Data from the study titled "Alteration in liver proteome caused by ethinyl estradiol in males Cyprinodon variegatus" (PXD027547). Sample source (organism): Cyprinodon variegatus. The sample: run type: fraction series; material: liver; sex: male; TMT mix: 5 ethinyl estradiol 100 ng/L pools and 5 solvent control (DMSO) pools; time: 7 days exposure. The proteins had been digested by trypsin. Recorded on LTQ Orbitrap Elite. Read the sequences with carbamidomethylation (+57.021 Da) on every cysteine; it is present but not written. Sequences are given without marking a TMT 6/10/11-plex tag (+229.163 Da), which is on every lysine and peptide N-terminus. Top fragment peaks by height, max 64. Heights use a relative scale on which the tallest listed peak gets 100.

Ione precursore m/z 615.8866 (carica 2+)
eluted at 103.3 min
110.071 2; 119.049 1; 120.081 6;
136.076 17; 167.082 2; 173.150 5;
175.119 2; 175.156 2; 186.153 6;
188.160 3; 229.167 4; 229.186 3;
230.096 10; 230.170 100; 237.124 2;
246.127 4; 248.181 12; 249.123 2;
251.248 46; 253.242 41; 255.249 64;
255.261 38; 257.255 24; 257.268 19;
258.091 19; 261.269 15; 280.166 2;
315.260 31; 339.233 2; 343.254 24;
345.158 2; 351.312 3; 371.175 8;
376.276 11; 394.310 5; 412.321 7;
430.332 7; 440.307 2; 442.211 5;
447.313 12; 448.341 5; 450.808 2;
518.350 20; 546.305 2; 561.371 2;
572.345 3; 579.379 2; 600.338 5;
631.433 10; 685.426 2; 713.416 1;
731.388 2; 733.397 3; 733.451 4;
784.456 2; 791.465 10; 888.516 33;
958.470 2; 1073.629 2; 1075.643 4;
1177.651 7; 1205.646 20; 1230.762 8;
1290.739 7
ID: LPCIAAK
How sure: 0.99
PTMs: only the fixed ones
Molecular formula: C50[13C]8H101N11[15N]2O13S
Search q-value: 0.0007
Measured neutral mass: 1229.759 Da
Ion assignments:
110.071 2 none; 119.049 1 none; 120.081 6 none;
136.076 17 none; 167.082 2 none; 173.150 5 none;
175.119 2 none; 175.156 2 none; 186.153 6 none;
188.160 3 none; 229.167 4 none; 229.186 3 none;
230.096 10 none; 230.170 100 tag ion; 237.124 2 none;
246.127 4 none; 248.181 12 none; 249.123 2 none;
251.248 46 none; 253.242 41 none; 255.249 64 none;
255.261 38 none; 257.255 24 none; 257.268 19 none;
258.091 19 none; 261.269 15 none; 280.166 2 none;
315.260 31 a1; 339.233 2 none; 343.254 24 b1;
345.158 2 int CIA; 351.312 3 none; 371.175 8 int PCI;
376.276 11 y1; 394.310 5 none; 412.321 7 none;
430.332 7 none; 440.307 2 b2; 442.211 5 int PCIA;
447.313 12 y2; 448.341 5 none; 450.808 2 none;
518.350 20 y3; 546.305 2 none; 561.371 2 none;
572.345 3 a3; 579.379 2 none; 600.338 5 b3;
631.433 10 y4; 685.426 2 a4; 713.416 1 b4;
731.388 2 none; 733.397 3 none; 733.451 4 none;
784.456 2 b5; 791.465 10 y5; 888.516 33 y6;
958.470 2 none; 1073.629 2 none; 1075.643 4 none;
1177.651 7 none; 1205.646 20 none; 1230.762 8 p;
1290.739 7 none